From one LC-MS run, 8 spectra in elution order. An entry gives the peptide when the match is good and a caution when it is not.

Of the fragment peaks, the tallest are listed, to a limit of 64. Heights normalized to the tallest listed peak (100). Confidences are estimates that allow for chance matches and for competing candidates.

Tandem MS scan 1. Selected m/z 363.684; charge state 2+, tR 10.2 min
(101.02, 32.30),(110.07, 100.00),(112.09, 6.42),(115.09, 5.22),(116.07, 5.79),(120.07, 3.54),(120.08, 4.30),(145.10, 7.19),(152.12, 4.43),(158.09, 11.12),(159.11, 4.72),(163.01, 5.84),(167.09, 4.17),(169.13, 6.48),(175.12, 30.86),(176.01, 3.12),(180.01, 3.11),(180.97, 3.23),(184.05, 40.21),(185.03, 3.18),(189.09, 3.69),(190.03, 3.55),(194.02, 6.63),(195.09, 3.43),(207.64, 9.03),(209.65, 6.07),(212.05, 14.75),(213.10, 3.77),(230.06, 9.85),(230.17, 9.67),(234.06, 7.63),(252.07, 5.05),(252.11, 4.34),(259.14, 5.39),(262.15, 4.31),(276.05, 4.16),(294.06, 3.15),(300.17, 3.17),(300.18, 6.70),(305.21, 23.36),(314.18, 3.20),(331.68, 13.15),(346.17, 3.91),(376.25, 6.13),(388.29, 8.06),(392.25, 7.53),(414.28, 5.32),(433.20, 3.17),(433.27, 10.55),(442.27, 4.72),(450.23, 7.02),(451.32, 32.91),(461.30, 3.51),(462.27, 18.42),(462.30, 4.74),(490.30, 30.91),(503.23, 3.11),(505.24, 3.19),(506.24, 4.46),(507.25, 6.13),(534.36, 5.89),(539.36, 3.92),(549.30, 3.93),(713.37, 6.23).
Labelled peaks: -
Rank 1: unassigned
Precursor neutral mass: 725.353 Da

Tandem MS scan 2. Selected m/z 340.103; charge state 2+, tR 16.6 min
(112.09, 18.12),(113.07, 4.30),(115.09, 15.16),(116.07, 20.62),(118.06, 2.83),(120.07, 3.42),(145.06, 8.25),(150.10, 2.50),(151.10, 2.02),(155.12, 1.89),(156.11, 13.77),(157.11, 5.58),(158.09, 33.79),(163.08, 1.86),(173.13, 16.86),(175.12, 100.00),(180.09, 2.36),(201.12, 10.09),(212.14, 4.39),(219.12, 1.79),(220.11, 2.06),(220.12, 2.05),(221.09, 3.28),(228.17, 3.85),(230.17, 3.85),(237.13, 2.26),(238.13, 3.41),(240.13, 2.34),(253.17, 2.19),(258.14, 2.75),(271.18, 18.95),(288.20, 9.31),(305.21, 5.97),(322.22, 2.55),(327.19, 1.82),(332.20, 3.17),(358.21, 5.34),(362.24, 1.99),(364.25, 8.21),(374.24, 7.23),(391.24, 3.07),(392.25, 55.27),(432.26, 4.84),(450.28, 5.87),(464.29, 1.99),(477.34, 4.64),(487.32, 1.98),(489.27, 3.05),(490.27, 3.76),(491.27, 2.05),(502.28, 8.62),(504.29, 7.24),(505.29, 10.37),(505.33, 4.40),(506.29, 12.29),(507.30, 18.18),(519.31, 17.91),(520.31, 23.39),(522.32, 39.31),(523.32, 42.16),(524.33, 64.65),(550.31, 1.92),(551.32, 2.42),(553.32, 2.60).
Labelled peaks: -
Rank 1: no confident match
Precursor neutral mass: 678.191 Da

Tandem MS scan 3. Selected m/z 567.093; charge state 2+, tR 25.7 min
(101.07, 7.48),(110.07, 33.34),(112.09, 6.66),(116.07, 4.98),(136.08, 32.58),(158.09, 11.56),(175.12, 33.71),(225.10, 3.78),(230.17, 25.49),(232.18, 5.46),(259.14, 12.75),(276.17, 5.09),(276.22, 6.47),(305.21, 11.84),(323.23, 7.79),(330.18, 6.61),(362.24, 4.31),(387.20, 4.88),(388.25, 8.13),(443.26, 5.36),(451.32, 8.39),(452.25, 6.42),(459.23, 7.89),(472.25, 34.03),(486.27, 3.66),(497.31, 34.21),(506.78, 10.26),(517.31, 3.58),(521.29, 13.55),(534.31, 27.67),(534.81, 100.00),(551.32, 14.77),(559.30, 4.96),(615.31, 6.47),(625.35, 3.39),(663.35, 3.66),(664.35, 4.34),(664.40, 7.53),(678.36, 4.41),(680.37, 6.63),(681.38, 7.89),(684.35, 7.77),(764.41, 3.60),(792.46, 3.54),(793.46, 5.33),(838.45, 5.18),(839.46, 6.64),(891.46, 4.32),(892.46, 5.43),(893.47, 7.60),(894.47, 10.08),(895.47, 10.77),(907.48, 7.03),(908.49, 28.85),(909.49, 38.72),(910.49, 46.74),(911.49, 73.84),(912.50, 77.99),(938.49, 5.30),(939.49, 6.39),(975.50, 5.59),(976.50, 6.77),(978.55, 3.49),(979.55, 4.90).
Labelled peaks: -
Rank 1: no peptide assigned
Precursor neutral mass: 1132.171 Da

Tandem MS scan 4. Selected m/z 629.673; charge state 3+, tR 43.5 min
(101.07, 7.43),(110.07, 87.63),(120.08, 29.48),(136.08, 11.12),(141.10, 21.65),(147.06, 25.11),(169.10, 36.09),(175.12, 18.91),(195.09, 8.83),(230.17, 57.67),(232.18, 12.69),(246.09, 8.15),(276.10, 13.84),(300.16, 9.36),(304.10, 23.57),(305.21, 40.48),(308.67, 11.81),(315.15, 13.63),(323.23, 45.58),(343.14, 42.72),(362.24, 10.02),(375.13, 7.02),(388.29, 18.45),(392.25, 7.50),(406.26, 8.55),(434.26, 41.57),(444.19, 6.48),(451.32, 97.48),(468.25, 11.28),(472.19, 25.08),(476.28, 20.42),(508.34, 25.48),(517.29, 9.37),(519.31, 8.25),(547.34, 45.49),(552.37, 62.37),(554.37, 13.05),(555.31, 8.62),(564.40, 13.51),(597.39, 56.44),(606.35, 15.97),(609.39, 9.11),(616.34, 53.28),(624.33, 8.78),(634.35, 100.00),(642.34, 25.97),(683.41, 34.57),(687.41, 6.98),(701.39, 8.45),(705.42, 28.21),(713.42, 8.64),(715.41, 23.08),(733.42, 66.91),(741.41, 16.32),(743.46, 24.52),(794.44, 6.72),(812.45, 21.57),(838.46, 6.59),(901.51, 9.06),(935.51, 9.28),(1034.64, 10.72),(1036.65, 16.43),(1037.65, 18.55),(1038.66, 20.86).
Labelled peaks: -
Rank 1: no reliable match
Precursor neutral mass: 1885.997 Da

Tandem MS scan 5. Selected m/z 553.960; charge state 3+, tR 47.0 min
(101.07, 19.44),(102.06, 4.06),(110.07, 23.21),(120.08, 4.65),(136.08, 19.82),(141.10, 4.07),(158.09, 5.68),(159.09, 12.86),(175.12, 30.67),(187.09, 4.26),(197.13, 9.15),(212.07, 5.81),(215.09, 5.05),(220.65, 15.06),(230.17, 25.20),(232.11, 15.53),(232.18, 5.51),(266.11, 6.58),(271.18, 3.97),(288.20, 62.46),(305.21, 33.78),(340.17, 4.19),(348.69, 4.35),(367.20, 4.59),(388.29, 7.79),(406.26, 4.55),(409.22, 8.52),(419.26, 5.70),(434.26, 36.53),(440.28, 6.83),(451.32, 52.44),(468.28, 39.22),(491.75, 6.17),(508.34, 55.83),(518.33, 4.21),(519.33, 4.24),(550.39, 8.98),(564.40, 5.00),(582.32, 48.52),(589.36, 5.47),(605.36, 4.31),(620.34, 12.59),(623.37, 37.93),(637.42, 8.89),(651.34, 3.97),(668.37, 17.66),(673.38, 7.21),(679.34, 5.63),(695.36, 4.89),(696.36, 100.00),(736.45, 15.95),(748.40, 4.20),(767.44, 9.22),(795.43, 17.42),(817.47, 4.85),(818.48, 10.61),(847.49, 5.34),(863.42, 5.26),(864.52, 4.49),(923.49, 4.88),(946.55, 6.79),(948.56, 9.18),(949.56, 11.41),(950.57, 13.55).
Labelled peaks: 451.32 = y1; 550.39 = y2; 637.42 = y3; 434.26 = b1; 620.34 = b2; 748.40 = b3; 863.42 = b4; 406.26 = a1; 101.07 = imm(Q); 102.06 = imm(E); 159.09 = imm(W); 305.21 = cleaved tag
Rank 1: [TMTpro]-EWQDC[Carbamidomethyl]SVK[TMTpro] (prob. 0.95)
PTMs: a TMTpro tag on the N-terminus, carbamidomethylation on C5 and a TMTpro tag on K8
Share of listed intensity explained: 21%
Bond coverage: 7 of 7
Precursor neutral mass: 1658.858 Da
Probably co-isolated: [TMTpro]-YNNVQLDGK[TMTpro] [z=3] - 508.34 = y2; 582.32 = b2; 623.37 = y3; 696.36 = b3; 736.45 = y4; 795.43 = b4; 923.49 = b5

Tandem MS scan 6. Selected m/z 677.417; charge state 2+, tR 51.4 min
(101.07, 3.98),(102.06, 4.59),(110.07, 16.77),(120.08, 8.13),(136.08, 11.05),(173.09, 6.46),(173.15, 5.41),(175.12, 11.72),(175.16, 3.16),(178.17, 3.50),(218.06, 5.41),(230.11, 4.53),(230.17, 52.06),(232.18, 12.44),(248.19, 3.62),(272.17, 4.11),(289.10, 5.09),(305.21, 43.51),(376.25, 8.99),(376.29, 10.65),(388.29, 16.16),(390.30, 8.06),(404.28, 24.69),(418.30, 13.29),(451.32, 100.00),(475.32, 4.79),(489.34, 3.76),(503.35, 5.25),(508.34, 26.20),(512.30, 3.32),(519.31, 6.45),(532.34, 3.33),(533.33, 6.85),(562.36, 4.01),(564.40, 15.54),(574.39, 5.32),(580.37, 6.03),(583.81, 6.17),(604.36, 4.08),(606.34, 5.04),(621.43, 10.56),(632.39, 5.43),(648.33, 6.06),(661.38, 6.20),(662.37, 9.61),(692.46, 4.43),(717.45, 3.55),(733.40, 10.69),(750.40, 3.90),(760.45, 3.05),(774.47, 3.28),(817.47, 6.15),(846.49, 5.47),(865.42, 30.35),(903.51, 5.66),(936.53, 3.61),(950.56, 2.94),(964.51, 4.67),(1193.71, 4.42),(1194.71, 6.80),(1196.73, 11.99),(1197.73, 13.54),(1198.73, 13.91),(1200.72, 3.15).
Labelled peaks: 451.32 = y1; 508.34 = y2; 621.43 = y3; 692.46 = y4; 404.28 = b1; 533.33 = b2; 662.37 = b3; 733.40 = b4; 846.49 = b5; 903.51 = b6; 376.29 = a1; 102.06 = imm(E); 305.21 = cleaved tag
Rank 1: [TMTpro]-VEEALGK[TMTpro] (prob. 0.85); alternatively other (prob. 0.15)
PTMs: a TMTpro tag on the N-terminus and a TMTpro tag on K7
Share of listed intensity explained: 39%
Bond coverage: 6 of 6
Precursor neutral mass: 1352.819 Da

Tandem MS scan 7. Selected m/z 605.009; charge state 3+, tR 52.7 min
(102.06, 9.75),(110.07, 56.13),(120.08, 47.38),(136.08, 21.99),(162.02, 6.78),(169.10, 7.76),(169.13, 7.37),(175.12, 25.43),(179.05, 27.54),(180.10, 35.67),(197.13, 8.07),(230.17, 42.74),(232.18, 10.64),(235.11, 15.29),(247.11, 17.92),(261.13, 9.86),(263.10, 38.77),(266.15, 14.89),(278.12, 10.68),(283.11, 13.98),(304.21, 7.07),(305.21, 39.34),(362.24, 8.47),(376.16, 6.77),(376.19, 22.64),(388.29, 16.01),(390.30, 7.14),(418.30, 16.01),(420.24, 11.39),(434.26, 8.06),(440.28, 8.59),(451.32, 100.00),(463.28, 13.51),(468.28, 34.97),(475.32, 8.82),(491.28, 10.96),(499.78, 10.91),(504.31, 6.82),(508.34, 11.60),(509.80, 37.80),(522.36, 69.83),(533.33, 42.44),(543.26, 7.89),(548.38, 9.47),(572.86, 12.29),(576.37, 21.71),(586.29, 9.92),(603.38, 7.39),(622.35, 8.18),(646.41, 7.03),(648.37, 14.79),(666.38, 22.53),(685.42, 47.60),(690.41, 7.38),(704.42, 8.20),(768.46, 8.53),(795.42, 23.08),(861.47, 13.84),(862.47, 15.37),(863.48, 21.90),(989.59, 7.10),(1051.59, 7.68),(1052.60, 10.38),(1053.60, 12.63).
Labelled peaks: 451.32 = y1; 304.21 = y2++; 509.80 = y6++; 420.24 = b1; 795.42 = b4; 120.08 = imm(F); 305.21 = cleaved tag
Rank 1: [TMTpro]-DFLDPAQDRK[TMTpro] (prob. 0.40); alternatively other (prob. 0.60)
Precursor neutral mass: 1812.005 Da

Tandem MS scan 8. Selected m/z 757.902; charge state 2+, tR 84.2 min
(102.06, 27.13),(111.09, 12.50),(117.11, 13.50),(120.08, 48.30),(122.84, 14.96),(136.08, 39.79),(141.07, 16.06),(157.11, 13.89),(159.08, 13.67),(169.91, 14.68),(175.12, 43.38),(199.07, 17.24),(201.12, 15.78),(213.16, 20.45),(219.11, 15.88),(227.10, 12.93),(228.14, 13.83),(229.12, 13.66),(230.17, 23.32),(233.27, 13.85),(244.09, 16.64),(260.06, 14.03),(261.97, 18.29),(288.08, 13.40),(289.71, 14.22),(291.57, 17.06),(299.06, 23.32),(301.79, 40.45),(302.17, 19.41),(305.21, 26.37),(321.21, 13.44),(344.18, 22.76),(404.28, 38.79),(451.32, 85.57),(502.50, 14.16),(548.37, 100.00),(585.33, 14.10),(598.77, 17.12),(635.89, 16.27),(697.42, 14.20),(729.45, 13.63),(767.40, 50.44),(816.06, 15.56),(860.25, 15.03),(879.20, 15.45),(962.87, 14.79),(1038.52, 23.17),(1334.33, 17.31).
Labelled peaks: -
Rank 1: no confident match
Precursor neutral mass: 1513.789 Da

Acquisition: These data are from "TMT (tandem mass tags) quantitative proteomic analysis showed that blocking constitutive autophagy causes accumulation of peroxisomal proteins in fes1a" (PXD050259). Biological source: Arabidopsis thaliana. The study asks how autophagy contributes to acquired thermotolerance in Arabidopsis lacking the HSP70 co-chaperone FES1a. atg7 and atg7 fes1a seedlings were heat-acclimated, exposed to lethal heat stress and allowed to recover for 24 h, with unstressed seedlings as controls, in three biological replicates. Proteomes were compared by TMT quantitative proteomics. Sample details: material: seedlings; medium: MS solid medium. Proteolysis was carried out with trypsin. The fragmentation method was HCD, and the measurements were made on Q Exactive HF.